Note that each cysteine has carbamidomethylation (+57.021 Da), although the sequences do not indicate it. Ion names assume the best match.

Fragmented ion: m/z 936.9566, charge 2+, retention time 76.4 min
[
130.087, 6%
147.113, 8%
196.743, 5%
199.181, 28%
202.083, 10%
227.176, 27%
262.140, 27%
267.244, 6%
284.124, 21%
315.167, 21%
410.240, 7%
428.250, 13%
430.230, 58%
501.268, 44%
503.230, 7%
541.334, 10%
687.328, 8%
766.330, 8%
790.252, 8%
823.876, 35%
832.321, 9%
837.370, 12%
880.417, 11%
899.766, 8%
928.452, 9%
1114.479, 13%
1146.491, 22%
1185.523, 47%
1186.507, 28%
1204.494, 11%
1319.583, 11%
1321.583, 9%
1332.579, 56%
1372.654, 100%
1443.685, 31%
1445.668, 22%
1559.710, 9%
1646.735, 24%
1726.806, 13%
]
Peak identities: 147.113 y1 | 262.140 y2 | 430.230 y4 | 501.268 y5 | 766.330 y8 | 837.370 y9 | 1114.479 y11 | 1185.523 y12 | 1332.579 y13 | 1445.668 y14 | 1559.710 y15 | 1646.735 y16 | 823.876 y16(2+) | 880.417 y17(2+) | 227.176 b2 | 428.250 b4 | 541.334 b5 | 1372.654 b13 | 1443.685 b14 | 1726.806 b17 | 130.087 y1-17 | 315.167 y3-18 | 410.240 b4-18 | 199.181 a2 | 928.452 prec-17(2+) | 202.083 int SN | 284.124 int PAD
Proposed peptide: LLSNLFANYAGADAPADK, carrying a sodium ion in place of a proton (+21.982 Da) at an undetermined site
Probability: 90%
Protein: Myosin-7 (Myh7, Q91Z83)
Location: 616-633
Organism: Mus musculus
Observed mass: 1871.899 Da

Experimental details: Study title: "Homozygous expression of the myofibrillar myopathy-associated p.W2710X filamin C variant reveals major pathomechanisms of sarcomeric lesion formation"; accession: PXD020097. Source species: Mus musculus. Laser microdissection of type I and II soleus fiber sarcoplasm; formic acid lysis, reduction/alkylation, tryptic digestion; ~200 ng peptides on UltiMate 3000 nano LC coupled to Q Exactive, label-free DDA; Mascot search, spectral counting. Digestion enzyme: trypsin. Data were collected on Q Exactive.